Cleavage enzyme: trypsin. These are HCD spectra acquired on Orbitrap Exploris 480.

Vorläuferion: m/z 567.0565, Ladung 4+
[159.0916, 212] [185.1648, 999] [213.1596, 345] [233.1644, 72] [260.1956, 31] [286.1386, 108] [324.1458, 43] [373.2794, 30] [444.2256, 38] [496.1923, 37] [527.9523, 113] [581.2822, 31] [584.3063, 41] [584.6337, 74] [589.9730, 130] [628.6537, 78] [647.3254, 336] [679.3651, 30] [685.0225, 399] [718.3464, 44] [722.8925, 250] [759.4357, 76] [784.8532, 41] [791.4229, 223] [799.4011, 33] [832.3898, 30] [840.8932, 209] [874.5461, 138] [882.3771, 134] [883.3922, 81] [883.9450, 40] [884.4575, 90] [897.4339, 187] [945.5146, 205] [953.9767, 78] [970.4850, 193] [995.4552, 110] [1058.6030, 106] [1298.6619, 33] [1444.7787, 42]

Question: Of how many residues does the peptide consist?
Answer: 19 residues in total.

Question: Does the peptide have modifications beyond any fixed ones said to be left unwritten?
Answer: No modifications to list.

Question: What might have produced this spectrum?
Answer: LVIGDWHSDALLWDRDLLK
Est. probability: 99%

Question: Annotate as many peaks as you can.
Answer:
ion	m/z
a2	185.1648
y17(3+)	685.0225
b2	213.1596
y16(3+)	647.3254
y12(2+)	722.8925
y13(2+)	791.4229
Imm-W	159.0916
y7	945.5146
y16(2+)	970.4850
y14(3+)	589.9730
y13(3+)	527.9523
internal IGD	286.1386
y8	1058.6030
y14(2+)	884.4575
y6	759.4357
internal WH	324.1458
y12	1444.7787
internal GDWH	496.1923
y2	260.1956
y3	373.2794

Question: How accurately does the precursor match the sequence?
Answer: The calculated m/z equals 567.0561; accordingly, the error equals +0.7 ppm.

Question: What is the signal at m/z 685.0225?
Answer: The m/z 685.0225 peak is y17(3+), meaning the last 17 residues (IGDWHSDALLWDRDLLK), charge 3+.

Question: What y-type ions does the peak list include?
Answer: y2, y3, y6, y7, y8, y12, y13, y14, y16 and y17.

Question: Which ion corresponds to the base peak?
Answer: mz=185.1648; ion=a2; description=the first 2 residues (LV), charge 1+, minus CO